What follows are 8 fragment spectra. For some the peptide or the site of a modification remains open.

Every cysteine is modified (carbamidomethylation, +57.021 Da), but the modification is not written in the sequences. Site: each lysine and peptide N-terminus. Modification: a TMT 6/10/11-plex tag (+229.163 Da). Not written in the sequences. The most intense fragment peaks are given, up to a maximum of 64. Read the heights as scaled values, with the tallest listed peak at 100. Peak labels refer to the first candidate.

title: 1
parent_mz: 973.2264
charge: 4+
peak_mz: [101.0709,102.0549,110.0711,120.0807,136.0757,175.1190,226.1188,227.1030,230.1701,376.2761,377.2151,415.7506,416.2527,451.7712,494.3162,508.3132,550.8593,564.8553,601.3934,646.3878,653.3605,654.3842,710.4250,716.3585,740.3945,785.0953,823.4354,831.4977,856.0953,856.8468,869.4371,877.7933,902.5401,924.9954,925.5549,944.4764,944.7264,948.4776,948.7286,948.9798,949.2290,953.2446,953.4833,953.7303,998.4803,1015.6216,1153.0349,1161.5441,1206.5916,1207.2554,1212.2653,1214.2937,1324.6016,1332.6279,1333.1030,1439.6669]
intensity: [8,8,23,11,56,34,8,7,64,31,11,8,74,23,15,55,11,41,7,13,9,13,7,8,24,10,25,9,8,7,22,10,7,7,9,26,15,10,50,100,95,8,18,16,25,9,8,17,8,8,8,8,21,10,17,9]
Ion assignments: 175.1190 [y1+ +R]; 377.2151 [y3+ +TT]; 653.3605 [y5+ +YL]; 740.3945 [y6+ +S]; 869.4371 [y7+ +E]; 998.4803 [y8+ +E]; 1161.5441 [y9+ +Y]; 1324.6016 [y10+ +Y]; 831.4977 [b3+ +KED]; 416.2527 [b3++]; 902.5401 [b4+ +A]; 451.7712 [b4++]; 1015.6216 [b5+ +L]; 508.3132 [b5++]; 564.8553 [b6++ +L]; 646.3878 [b7++ +Y]; 856.0953 [b15+++]; 948.7286 [precursor-H3PO4++++]; 101.0709 [immonium Q]; 102.0549 [immonium E]; 136.0757 [immonium Y]; 230.1701 [cleaved tag]; 948.9798 [precursor-H3PO4++++ 13C]; 949.2290 [precursor-H3PO4++++ 13C2]
Leading candidate: KEDALLYQSKDY[Phospho]NDDYYEESYLTTR [medium, 80%] / KEDALLYQS[Phospho]KDYNDDYYEESYLTTR [very low, 10%]
The doubt is over which residue is modified.

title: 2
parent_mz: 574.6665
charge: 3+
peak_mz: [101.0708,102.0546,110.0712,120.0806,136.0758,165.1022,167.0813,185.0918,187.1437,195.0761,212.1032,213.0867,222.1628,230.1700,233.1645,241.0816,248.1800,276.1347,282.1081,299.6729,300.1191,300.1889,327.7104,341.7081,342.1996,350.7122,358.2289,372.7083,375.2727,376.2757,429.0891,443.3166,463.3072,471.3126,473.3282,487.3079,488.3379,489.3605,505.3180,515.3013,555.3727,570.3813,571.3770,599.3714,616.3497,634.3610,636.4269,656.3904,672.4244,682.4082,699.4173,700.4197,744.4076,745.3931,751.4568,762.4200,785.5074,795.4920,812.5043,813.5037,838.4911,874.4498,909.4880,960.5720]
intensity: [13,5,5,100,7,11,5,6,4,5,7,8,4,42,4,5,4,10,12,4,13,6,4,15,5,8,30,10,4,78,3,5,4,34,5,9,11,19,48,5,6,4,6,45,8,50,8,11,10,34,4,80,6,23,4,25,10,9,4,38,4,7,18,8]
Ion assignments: 376.2757 [y1+ +K]; 505.3180 [y2+ +E]; 634.3610 [y3+ +E]; 762.4200 [y4+ +Q]; 909.4880 [y5+ +F]; 358.2289 [b1+ +Q]; 471.3126 [b2+ +L]; 599.3714 [b3+ +Q]; 700.4197 [b4+ +T]; 813.5037 [b5+ +L]; 960.5720 [b6+ +F]; 487.3079 [y2-H2O+]; 616.3497 [y3-H2O+]; 744.4076 [y4-H2O+]; 745.3931 [y4-NH3+]; 372.7083 [y4-H2O++]; 682.4082 [b4-H2O+]; 795.4920 [b5-H2O+]; 443.3166 [a2+]; 571.3770 [a3+]; 672.4244 [a4+]; 785.5074 [a5+]; 276.1347 [internal FQ]; 101.0708 [immonium Q]; 102.0546 [immonium E]; 120.0806 [immonium F]; 230.1700 [cleaved tag]
Leading candidate: QLQTLFQEEK [high, 99%]

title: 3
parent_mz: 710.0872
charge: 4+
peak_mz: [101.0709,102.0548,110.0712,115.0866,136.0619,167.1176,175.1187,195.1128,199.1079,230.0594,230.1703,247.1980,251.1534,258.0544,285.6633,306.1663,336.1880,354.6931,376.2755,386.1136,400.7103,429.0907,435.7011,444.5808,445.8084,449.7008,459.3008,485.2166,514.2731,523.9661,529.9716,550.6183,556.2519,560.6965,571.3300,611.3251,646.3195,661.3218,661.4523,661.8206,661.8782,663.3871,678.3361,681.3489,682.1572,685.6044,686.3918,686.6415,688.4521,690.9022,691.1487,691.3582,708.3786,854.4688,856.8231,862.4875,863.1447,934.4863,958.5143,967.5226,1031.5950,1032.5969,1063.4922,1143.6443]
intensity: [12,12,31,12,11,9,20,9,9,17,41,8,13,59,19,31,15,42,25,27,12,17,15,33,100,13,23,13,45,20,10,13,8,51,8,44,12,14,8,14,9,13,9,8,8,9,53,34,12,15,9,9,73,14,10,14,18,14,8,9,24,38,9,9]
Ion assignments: 175.1187 [y1+ +R]; 514.2731 [y5+]; 611.3251 [y6+ +P]; 306.1663 [y6++]; 708.3786 [y7+ +P]; 354.6931 [y7++]; 251.1534 [b2++ +RD]; 449.7008 [b5++ +S[Phospho]TE]; 485.2166 [b6++ +A]; 550.6183 [b10+++]; 691.3582 [y7-NH3+]; 285.6633 [b3-H3PO4++]; 336.1880 [b4-H3PO4++]; 400.7103 [b5-H3PO4++]; 663.3871 [b8-H3PO4++]; 101.0709 [immonium Q]; 102.0548 [immonium E]; 230.1703 [cleaved tag]
Leading candidate: RDS[Phospho]TEAPKPESS[Phospho]PEPPPGQGR [medium, 65%] / RDS[Phospho]TEAPKPES[Phospho]SPEPPPGQGR [very low, 25%] / RDST[Phospho]EAPKPESS[Phospho]PEPPPGQGR [very low, 5%]
The doubt is over which residue is modified.

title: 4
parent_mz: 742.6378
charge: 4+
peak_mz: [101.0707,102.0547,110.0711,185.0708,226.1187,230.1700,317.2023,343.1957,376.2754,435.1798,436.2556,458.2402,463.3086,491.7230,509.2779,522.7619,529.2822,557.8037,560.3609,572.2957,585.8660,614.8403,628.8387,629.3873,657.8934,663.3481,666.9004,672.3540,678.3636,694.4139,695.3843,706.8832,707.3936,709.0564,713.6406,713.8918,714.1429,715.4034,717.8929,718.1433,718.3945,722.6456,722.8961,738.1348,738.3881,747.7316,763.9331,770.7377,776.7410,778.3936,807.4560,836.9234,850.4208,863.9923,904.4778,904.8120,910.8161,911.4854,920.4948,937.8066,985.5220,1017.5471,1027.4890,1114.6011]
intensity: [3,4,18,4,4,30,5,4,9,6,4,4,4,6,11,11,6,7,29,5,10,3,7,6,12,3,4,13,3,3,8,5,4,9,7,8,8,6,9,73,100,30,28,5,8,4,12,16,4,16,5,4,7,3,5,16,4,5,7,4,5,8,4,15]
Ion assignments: 376.2754 [y1+ +K]; 463.3086 [y2+ +S]; 560.3609 [y3+ +P]; 706.8832 [y9++]; 317.2023 [b1+ +S]; 529.2822 [b3+ +PD]; 343.1957 [b4++ +R]; 458.2402 [b6++ +TE]; 522.7619 [b7++ +E]; 572.2957 [b8++ +V]; 628.8387 [b9++ +L]; 672.3540 [b10++ +S]; 778.3936 [b12++ +PD]; 850.4208 [b14++ +GS]; 747.7316 [b17+++ +PSK]; 629.3873 [y4-H3PO4+]; 585.8660 [y7-H3PO4++]; 657.8934 [y9-H3PO4++]; 715.4034 [y10-H3PO4++]; 763.9331 [y11-H3PO4++]; 807.4560 [y12-H3PO4++]; 863.9923 [y13-H3PO4++]; 1027.4890 [b7-NH3+]; 663.3481 [b10-H2O++]; 718.1433 [precursor-H3PO4++++]; 738.1348 [precursor-H2O++++]; 738.3881 [precursor-NH3++++]; 102.0547 [immonium E]; 230.1700 [cleaved tag]; 718.3945 [precursor-H3PO4++++ 13C]
Leading candidate: SPDRTEEVLSPDGSPSKS[Phospho]PSK [fairly high, 90%] / SPDRTEEVLSPDGSPS[Phospho]KSPSK [very low, 10%]
The doubt is over which residue is modified.

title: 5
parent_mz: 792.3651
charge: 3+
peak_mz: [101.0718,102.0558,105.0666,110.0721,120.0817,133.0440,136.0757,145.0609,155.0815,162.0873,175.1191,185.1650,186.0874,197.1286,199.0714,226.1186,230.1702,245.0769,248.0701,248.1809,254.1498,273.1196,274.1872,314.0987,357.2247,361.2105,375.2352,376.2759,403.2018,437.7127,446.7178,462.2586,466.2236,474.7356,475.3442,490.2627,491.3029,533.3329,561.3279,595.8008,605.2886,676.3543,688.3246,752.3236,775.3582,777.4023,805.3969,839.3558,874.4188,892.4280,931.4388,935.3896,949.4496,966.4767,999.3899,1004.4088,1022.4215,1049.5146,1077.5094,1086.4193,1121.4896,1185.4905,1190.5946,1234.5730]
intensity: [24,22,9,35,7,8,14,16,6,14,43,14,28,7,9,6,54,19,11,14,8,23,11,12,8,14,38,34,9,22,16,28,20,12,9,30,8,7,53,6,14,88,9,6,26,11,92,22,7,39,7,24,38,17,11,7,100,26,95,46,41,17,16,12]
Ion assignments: 175.1191 [y1+ +R]; 274.1872 [y2+ +V]; 375.2352 [y3+ +T]; 490.2627 [y4+ +D]; 605.2886 [y5+ +D]; 752.3236 [y6+ +M[Oxidation]]; 839.3558 [y7+ +S]; 999.3899 [y8+ +C]; 1086.4193 [y9+ +S]; 1185.4905 [y10+ +V]; 361.2105 [b1+ +M]; 462.2586 [b2+ +T]; 561.3279 [b3+ +V]; 676.3543 [b4+ +D]; 805.3969 [b5+ +E]; 892.4280 [b6+ +S]; 949.4496 [b7+ +G]; 1077.5094 [b8+ +Q]; 1190.5946 [b9+ +L]; 357.2247 [y3-H2O+]; 688.3246 [y6-CH4SO+]; 775.3582 [y7-CH4SO+]; 935.3896 [y8-CH4SO+]; 1022.4215 [y9-CH4SO+]; 1121.4896 [y10-CH4SO+]; 1234.5730 [y11-CH4SO+]; 874.4188 [b6-H2O+]; 931.4388 [b7-H2O+]; 533.3329 [a3+]; 777.4023 [a5+]; 1049.5146 [a8+]; 145.0609 [internal SG]; 186.0874 [internal GQ]; 245.0769 [internal DE]; 248.0701 [internal SC]; 273.1196 [internal SGQ]; 101.0718 [immonium Q]; 102.0558 [immonium E]; 133.0440 [immonium C(cam)]; 230.1702 [cleaved tag]
Leading candidate: MTVDESGQLVSCSM[Oxidation]DDTVR [high, 99%]

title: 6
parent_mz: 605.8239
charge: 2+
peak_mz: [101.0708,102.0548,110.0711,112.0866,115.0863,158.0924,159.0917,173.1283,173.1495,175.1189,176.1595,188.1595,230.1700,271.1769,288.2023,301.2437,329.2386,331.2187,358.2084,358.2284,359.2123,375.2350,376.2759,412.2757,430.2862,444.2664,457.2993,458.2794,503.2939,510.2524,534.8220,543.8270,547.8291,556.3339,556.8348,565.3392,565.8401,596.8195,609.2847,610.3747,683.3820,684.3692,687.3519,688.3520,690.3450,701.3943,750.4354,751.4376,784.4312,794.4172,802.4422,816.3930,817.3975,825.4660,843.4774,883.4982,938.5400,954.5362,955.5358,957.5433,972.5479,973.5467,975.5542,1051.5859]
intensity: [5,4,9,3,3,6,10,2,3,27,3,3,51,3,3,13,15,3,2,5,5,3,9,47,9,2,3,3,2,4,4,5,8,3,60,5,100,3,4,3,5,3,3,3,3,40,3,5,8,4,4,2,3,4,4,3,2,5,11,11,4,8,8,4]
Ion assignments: 175.1189 [y1+ +R]; 288.2023 [y2+ +L]; 375.2350 [y3+ +S]; 503.2939 [y4+ +Q]; 701.3943 [y6+ +PT]; 329.2386 [b1+ +V]; 510.2524 [b2+ +T[Phospho]]; 158.0924 [y1-NH3+]; 271.1769 [y2-NH3+]; 358.2084 [y3-NH3+]; 683.3820 [y6-H2O+]; 684.3692 [y6-NH3+]; 784.4312 [y7-H3PO4+]; 412.2757 [b2-H3PO4+]; 610.3747 [b4-H3PO4+]; 690.3450 [b4-H2O+]; 825.4660 [b6-H3PO4+]; 301.2437 [a1+]; 556.8348 [precursor-H3PO4++]; 596.8195 [precursor-H2O++]; 101.0708 [immonium Q]; 112.0866 [immonium R-NH3]; 230.1700 [cleaved tag]
Leading candidate: VT[Phospho]PTQSLR [high, 99%]

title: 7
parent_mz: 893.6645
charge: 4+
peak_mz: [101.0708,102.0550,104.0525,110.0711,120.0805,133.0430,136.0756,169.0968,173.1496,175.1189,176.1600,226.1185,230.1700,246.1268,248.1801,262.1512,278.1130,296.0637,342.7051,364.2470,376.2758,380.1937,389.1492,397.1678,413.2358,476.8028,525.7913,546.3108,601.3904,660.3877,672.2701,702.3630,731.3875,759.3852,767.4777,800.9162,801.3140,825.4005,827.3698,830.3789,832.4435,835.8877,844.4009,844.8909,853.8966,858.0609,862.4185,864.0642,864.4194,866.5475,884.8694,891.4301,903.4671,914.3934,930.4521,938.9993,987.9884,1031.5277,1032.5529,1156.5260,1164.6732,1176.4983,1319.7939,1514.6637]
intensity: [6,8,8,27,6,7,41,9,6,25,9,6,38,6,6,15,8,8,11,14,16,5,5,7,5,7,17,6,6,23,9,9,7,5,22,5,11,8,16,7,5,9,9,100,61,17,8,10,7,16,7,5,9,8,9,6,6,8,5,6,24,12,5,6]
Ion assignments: 175.1189 [y1+ +R]; 767.4777 [y7+]; 1164.6732 [y11+]; 731.3875 [b6+]; 832.4435 [b7+ +T]; 903.4671 [b8+ +A]; 1031.5277 [b9+ +Q]; 101.0708 [immonium Q]; 102.0550 [immonium E]; 104.0525 [immonium M]; 230.1700 [cleaved tag]
Leading candidate: AQASGSTAQS[Phospho]SSSESEDEDMIPATQPPTLAIR [very low, 15%] / AQASGSTAQSS[Phospho]SSESEDEDMIPATQPPTLAIR [very low, 15%] / AQASGSTAQSSS[Phospho]SESEDEDMIPATQPPTLAIR [very low, 10%] / AQASGSTAQSSSS[Phospho]ESEDEDMIPATQPPTLAIR [very low, 10%]
The doubt is over which residue is modified.

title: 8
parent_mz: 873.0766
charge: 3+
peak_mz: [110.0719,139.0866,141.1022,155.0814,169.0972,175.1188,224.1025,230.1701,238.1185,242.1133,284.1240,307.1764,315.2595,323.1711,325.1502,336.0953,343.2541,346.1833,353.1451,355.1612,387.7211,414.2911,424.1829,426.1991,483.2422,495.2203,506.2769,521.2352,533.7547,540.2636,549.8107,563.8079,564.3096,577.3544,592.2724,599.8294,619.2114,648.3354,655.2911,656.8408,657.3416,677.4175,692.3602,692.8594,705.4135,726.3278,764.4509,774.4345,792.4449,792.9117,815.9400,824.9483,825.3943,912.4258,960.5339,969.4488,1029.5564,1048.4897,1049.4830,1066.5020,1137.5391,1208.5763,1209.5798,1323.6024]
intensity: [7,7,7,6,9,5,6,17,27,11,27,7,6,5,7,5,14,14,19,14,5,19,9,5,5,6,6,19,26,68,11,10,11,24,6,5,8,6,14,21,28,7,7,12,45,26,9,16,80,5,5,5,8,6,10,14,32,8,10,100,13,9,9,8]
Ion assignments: 175.1188 [y1+ +R]; 346.1833 [y4+ +GGG]; 483.2422 [y5+ +H]; 540.2636 [y6+ +G]; 343.2541 [b1+ +I]; 414.2911 [b2+ +A]; 577.3544 [b3+ +Y]; 705.4135 [b4+ +Q]; 792.4449 [b5+ +S]; 960.5339 [b7+ +PA]; 1048.4897 [y12-NH3+]; 774.4345 [b5-H2O+]; 1029.5564 [b8-H3PO4+]; 315.2595 [a1+]; 677.4175 [a4+]; 764.4509 [a5+]; 224.1025 [internal PGS-H2O]; 242.1133 [internal PGS]; 284.1240 [internal PAD]; 336.0953 [internal PAS[Phospho]]; 355.1612 [internal PADA]; 426.1991 [internal PADAA]; 619.2114 [internal PAS[Phospho]PAD]; 110.0719 [immonium H]; 230.1701 [cleaved tag]
Leading candidate: IAYQSPAS[Phospho]PADAAPGSVANGHGGGR [fairly high, 90%]

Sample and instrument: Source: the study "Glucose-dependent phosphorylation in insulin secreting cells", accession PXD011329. The material is from Rattus norvegicus. Proteolysis: trypsin. The instrument in this experiment was LTQ Orbitrap Elite.